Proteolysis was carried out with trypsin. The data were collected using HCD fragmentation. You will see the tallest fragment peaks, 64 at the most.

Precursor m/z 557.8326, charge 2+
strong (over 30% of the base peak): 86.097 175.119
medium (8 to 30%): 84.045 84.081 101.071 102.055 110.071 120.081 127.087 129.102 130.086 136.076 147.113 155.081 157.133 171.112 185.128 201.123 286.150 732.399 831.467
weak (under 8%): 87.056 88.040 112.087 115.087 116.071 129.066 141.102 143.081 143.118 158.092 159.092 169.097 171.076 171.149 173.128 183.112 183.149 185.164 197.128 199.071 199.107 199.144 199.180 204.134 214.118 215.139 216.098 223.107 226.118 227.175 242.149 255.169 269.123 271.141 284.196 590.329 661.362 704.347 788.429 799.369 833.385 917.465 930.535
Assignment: AIVVAAQLSSR
Assignment confidence: 50%
Could also be: ALVVAAQLSSR, probability 50%
Mass alone cannot separate the I and L versions.
Neutral mass: 1113.651 Da
Fragment assignments (top candidate): 175.12 is y1+, 590.33 is y5+, 661.36 is y6+, 732.40 is y7+, 831.47 is y8+, 930.54 is y9+, 185.13 is b2+, 284.20 is b3+, 158.09 is y1-NH3+, 157.13 is a2+, 242.15 is VAA internal, 271.14 is AAQ internal, 84.05 is immonium Q-NH3, 86.10 is immonium L/I, 101.07 is immonium Q, 112.09 is immonium R-NH3